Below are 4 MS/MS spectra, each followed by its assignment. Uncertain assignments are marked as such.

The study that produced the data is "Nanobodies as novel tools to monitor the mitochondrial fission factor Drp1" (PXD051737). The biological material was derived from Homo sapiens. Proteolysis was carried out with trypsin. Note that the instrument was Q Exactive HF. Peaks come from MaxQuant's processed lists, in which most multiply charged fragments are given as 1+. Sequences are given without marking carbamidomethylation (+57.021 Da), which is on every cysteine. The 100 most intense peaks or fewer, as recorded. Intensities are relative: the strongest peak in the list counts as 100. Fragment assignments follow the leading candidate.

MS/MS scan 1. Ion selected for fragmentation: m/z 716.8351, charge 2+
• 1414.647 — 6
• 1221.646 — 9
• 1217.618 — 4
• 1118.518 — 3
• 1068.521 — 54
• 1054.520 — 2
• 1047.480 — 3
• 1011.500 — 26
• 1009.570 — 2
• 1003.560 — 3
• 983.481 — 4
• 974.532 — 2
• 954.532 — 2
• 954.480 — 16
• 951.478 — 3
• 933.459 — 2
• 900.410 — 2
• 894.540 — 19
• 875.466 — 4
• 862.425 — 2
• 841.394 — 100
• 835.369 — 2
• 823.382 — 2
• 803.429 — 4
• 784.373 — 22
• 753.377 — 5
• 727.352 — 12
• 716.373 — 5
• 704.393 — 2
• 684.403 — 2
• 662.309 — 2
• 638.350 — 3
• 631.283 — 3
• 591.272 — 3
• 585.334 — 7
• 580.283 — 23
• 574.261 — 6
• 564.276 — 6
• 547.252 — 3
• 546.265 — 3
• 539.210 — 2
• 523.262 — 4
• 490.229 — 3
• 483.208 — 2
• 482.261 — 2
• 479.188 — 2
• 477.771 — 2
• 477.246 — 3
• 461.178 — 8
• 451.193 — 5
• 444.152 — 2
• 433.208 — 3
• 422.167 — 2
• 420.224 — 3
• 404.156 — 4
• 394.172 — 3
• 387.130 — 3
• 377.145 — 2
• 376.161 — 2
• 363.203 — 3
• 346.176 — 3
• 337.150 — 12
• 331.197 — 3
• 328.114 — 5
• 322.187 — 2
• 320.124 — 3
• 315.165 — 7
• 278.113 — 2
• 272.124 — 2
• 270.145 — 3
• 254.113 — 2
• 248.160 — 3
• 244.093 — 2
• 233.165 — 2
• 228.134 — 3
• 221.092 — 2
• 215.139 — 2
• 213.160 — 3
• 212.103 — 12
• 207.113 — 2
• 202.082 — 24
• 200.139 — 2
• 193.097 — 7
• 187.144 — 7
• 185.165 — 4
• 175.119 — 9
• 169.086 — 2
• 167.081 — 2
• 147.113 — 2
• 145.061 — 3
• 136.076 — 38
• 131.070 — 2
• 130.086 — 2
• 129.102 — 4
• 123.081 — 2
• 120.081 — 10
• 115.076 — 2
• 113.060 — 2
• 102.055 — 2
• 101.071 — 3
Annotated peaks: [(175.119, "y1 +R"), (862.425, "y7"), (244.093, "b2 +NE"), (841.394, "b7"), (954.480, "b8 +L"), (1011.500, "b9 +G"), (823.382, "b7-H2O"), (102.055, "imm. E")]
Best hit: NEPTENRLGCSR
Match confidence: 70%

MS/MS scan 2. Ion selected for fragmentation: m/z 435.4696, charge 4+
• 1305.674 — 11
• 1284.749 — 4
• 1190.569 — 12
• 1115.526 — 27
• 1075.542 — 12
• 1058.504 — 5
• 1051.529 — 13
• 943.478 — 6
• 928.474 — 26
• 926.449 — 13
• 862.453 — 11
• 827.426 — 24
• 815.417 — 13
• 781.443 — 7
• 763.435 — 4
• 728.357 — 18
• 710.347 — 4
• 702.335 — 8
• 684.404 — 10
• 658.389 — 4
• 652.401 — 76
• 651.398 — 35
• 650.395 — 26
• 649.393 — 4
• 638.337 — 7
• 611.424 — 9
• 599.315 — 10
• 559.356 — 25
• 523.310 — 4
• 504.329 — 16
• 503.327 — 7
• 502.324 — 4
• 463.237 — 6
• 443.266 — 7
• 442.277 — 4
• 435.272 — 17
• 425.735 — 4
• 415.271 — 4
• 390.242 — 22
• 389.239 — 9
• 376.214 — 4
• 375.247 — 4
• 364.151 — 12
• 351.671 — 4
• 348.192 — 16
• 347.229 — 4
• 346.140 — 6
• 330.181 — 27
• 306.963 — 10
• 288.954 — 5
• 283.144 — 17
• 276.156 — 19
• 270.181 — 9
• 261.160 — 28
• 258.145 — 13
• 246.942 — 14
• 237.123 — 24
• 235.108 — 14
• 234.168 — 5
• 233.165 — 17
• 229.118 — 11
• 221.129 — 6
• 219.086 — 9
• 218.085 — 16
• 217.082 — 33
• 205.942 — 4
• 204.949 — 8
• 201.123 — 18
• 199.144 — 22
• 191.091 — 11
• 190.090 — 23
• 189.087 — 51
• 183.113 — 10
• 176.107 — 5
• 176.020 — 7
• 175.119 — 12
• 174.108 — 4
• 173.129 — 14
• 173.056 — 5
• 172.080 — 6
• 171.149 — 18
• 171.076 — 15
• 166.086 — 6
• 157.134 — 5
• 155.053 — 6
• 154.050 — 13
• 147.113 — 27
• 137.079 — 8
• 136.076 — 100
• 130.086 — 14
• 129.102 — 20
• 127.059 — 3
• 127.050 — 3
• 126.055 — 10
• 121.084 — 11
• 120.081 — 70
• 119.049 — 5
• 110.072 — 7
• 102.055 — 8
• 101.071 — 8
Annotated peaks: [(147.113, "y1 +K"), (702.335, "y5"), (351.671, "y5++"), (815.417, "y6 +I"), (943.478, "y7 +Q"), (1058.504, "y8 +D"), (1115.526, "y9 +G"), (261.160, "b2 +FL"), (348.192, "b3 +S"), (129.102, "y1-H2O"), (130.086, "y1-NH3"), (523.310, "y4-CH4SO"), (638.337, "y5-CH4SO"), (926.449, "y7-NH3"), (463.237, "y7-H2O++"), (1051.529, "y9-CH4SO"), (330.181, "b3-H2O"), (443.266, "b4-H2O"), (233.165, "a2"), (101.071, "imm. Q"), (110.072, "imm. H"), (120.081, "imm. F"), (136.076, "imm. Y"), (121.084, "imm. F isotope"), (137.079, "imm. Y isotope"), (234.168, "a2 isotope")]
Best hit: FLSLYGDQIDM[Oxidation]HRK
Match confidence: 99%
PTMs: oxidation on M11; Calculated monoisotopic mass: 1737.8508 Da; Residues whose order the peaks leave open: F1-L2, L4-Y5, D10-R13

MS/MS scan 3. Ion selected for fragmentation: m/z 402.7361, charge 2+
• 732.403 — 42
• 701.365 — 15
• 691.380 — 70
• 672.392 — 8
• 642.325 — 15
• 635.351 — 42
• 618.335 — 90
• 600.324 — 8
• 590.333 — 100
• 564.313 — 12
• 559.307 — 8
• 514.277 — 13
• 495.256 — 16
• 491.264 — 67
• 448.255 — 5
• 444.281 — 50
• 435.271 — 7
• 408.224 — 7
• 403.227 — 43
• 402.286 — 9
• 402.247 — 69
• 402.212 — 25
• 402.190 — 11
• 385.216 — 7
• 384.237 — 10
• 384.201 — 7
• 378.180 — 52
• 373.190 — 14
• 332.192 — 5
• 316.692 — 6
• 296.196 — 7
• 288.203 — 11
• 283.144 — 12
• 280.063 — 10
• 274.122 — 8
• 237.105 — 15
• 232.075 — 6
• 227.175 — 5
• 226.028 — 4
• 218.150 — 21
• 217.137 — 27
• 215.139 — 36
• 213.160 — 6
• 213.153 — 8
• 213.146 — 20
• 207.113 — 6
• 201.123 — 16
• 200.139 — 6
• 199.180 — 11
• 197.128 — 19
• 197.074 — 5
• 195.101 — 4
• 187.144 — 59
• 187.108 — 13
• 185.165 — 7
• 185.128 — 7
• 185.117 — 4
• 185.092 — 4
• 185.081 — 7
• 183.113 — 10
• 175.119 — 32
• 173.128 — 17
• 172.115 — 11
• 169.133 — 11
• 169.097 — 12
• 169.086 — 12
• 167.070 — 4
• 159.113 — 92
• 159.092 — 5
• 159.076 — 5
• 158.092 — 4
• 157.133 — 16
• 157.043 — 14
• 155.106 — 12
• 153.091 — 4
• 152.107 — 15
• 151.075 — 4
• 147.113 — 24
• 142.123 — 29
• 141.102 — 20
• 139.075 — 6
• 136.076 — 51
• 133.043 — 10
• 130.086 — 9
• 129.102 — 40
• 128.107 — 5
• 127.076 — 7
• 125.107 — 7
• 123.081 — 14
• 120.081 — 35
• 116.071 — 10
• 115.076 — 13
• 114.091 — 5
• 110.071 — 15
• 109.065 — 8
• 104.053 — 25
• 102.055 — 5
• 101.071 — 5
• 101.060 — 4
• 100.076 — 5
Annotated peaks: [(147.113, "y1 +K"), (218.150, "y2 +A"), (378.180, "y3 +C"), (491.264, "y4 +L"), (590.333, "y5 +V"), (691.380, "y6 +T"), (215.139, "b2 +LT"), (129.102, "y1-H2O"), (130.086, "y1-NH3"), (200.139, "y2-H2O"), (201.123, "y2-NH3"), (197.128, "b2-H2O"), (296.196, "b3-H2O"), (187.144, "a2"), (373.190, "internal VLC"), (133.043, "imm. C(cam)")]
Best hit: LTVLCAK
Match confidence: 99%
PTMs: only the fixed ones; Calculated monoisotopic mass: 803.4575 Da; Residues whose order the peaks leave open: none

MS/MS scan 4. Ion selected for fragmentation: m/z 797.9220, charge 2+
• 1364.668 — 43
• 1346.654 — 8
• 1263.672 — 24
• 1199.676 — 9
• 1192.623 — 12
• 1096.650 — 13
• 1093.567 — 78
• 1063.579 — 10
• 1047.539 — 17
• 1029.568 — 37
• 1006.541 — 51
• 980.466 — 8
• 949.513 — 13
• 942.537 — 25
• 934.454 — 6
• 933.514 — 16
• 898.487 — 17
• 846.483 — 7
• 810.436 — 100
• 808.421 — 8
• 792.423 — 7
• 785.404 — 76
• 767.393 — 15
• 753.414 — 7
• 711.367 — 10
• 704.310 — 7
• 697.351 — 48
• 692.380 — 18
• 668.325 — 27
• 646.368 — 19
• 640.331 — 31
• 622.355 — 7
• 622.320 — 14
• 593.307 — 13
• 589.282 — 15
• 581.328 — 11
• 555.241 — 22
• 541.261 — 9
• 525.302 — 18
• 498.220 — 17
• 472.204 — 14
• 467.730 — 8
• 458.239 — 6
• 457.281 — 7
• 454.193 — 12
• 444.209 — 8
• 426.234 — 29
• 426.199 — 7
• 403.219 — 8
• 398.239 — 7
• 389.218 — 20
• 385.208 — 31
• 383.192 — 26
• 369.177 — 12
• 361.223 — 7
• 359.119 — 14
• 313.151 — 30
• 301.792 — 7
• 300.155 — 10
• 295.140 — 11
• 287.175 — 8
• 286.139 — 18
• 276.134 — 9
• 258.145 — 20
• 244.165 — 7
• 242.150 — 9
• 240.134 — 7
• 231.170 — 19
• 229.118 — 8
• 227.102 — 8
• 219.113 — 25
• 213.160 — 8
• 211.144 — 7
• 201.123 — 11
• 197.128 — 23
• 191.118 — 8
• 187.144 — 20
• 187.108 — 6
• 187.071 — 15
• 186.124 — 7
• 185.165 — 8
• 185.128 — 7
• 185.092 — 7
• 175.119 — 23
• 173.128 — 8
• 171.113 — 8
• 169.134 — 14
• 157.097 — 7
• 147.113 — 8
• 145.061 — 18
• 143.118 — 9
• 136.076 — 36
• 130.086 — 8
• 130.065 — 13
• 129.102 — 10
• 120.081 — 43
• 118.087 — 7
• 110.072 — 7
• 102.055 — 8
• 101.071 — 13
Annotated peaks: [(118.087, "y1 +V"), (231.170, "y2 +I"), (157.097, "b2 +VG"), (385.208, "b4 +LD"), (697.351, "b7 +PSQ"), (810.436, "b8 +L"), (1063.579, "b11 +PVG"), (1192.623, "b12 +E"), (213.160, "y2-H2O"), (767.393, "y8-NH3"), (792.423, "b8-H2O"), (1346.654, "b14-NH3"), (129.102, "a2"), (101.071, "imm. Q"), (102.055, "imm. E")]
Best hit: VGLDPSQLPVGENGIV via the M+1 peak
Match confidence: 90%
PTMs: none; Calculated monoisotopic mass: 1592.8410 Da; Residues whose order the peaks leave open: V1-G2, L3-D4, P5-Q7, P9-G11, N13-G14